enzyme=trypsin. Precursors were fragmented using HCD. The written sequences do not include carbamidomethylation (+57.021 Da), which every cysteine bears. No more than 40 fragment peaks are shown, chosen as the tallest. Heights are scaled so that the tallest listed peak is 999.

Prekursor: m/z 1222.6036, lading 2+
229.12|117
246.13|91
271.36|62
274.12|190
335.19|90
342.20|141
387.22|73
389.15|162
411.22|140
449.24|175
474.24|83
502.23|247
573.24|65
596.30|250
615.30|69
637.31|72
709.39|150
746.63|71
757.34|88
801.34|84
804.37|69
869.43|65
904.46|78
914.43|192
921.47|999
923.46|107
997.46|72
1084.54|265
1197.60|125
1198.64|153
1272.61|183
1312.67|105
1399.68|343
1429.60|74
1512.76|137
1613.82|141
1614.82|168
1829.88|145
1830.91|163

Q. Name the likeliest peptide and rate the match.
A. IDICLSETISDLYPDIFNTSK
Match confidence: very high, 99%

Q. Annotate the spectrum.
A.
229.12: b2
246.13: internal IC-28
274.12: internal IC
335.19: y3
342.20: b3
389.15: internal DIC
449.24: y4
474.24: a4
502.23: b4
596.30: y5
709.39: y6
904.46: y8-17
914.43: b8-18
921.47: y8
1084.54: y9
1197.60: y10
1399.68: y12
1512.76: y13
1613.82: y14
1614.82: y14 M+1
1829.88: y16
1830.91: b16-18